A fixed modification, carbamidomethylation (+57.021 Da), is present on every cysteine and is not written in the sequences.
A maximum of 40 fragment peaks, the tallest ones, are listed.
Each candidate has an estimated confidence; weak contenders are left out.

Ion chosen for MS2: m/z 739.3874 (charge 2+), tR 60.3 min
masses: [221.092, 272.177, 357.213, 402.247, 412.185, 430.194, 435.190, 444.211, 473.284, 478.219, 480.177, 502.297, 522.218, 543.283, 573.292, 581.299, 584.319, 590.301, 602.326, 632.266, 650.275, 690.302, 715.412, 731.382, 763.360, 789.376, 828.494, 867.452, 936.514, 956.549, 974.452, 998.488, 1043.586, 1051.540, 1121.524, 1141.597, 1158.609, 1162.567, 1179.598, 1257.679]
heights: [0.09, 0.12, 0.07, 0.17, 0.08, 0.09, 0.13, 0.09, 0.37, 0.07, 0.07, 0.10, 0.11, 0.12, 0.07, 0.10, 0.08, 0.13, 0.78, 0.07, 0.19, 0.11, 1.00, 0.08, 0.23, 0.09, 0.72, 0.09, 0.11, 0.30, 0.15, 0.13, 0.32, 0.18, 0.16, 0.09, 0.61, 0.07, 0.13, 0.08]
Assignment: no confident match

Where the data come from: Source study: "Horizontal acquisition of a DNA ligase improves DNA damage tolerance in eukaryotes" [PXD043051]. The sample material stems from Adineta vaga. Sample conditions: material: whole animal soluble protein extract. Protease: trypsin. Instrument for these spectra: timsTOF Pro.